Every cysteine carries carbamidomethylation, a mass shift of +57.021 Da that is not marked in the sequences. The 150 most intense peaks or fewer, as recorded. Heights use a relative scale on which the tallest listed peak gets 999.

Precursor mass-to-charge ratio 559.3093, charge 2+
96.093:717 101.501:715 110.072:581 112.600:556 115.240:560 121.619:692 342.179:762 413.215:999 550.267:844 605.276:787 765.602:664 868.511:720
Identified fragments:
110.072,imm(H)
342.179,b3
413.215,y3
550.267,y4
Putative peptide: VNQILHHEK
Posterior probability: 0.90
Mass error: +0.0 ppm
Intensity explained: 37%
Bonds covered: 3 of 8
Protein: PABS domain-containing protein (ASPBRDRAFT_194500, A0A1L9UP84)
Position in protein: 30-38
Organism: Aspergillus brasiliensis
Neutral mass: 1116.604 Da
Residues the ladder does not order: V1-Q3, H7-K9

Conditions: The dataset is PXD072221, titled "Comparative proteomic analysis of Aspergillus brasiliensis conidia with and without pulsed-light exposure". Sampled organism(s): Aspergillus brasiliensis CBS 101740. The sample: strain: CBS 101740; material: conidia; treatment: pulsed light; dose: 1.24 J/cm2. enzyme=trypsin. Instrument for these spectra: Q Exactive HF.